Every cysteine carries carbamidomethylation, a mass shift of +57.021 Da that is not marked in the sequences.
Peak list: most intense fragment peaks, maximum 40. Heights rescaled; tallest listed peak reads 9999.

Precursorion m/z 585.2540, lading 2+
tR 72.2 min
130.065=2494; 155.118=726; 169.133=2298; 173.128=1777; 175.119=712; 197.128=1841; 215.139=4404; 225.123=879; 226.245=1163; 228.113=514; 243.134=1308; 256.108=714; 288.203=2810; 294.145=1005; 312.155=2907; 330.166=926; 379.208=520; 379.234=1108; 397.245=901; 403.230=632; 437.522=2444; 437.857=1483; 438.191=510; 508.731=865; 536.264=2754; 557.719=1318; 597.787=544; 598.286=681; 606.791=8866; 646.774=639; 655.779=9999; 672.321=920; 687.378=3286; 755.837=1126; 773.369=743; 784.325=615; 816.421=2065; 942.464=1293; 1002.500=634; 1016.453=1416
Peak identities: 175.119 is y1+ +R | 288.203 is y2+ +I | 403.230 is y3+ +D | 687.378 is y6+ +GNL | 816.421 is y7+ +E | 1002.500 is y8+ +W | 256.108 is b2-H3PO4+ | 784.325 is b7-H3PO4+ | 536.264 is prec-H3PO4++
Peptide call: S(ph)WEGNLDIR
Estimated probability: 0.99
Close rivals: -
Formula: C47H73N14O19P; Calculated mass: 1168.4914 Da; Mass error: +1.7 ppm; Explained intensity: 20%; Cleavages seen: 6 of 8; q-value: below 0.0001; Stretches of unproven order: G4-L6

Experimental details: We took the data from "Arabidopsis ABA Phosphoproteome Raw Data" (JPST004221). The sample derives from Arabidopsis thaliana. Experimental condition: strain: Col-0; genotype: wild type; material: root; treatment: abscisic acid (ABA); dose: 50 µM; time: 0 min; extract: phosphopeptide enrichment (HAMMOC). Enzyme: trypsin. Spectra from Q Exactive, fragmentation method HCD.